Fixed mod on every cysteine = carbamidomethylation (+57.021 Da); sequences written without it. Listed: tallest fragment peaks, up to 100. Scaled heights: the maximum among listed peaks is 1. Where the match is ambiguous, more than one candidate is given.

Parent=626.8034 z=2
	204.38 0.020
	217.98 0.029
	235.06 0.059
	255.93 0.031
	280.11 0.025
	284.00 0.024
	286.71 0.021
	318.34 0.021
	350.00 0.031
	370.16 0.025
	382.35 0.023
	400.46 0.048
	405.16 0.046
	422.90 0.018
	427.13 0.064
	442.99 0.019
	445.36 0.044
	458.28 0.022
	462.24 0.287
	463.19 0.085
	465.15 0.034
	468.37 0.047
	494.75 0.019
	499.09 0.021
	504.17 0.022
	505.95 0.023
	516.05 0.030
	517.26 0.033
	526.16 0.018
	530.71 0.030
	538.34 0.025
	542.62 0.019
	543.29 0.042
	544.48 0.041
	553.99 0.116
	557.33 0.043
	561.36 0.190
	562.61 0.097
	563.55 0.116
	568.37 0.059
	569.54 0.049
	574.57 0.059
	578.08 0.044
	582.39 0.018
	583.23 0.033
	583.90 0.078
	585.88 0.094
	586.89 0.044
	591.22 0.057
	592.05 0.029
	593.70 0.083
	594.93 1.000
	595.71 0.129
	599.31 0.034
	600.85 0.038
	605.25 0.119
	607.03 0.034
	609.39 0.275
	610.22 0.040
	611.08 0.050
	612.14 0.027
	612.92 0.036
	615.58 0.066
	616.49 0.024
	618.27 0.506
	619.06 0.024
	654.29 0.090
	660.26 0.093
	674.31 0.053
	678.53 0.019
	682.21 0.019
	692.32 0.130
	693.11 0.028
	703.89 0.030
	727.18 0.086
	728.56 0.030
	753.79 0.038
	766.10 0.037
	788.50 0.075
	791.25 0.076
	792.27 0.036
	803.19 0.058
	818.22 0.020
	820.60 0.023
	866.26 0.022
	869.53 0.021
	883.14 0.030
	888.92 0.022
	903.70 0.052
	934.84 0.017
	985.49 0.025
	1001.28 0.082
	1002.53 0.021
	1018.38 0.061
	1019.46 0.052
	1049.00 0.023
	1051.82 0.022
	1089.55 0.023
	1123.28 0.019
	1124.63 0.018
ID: SM(+15.99)DDKVVGSNGK - very strong
Mods: oxidation on M2; Molecular formula: C49H85N15O21S; Calculated monoisotopic mass: 1251.5765 Da; Precursor mass error: +12.5 ppm; Cleavages seen: 9 of 11; Observed mass: 1251.592 Da; Stretches of unproven order: S1-M2, N10-G11
Ion assignments:
| m/z | ion |
|---|---|
| 318.34 | y3 |
| 405.16 | y4 |
| 462.24 | y5 |
| 561.36 | y6 |
| 660.26 | y7 |
| 788.50 | y8 |
| 235.06 | b2 |
| 350.00 | b3 |
| 465.15 | b4 |
| 692.32 | b6 |
| 791.25 | b7 |
| 553.99 | b11++ |
| 543.29 | y6-H2O |
| 674.31 | b6-H2O |
| 1089.55 | b11-NH3 |
| 618.27 | p-H2O++ |
| 463.19 | y5 13C |
| 792.27 | b7 13C |

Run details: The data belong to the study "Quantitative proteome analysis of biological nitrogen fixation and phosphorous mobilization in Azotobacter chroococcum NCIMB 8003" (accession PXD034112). Sample conditions: organism: Azotobacter chroococcum; strain: NCIMB 8003; material: cells. Enzyme used for proteolysis: trypsin. Fragment spectra were generated by CID and measured on Orbitrap Fusion. Fragment tolerance: 0.5 m/z.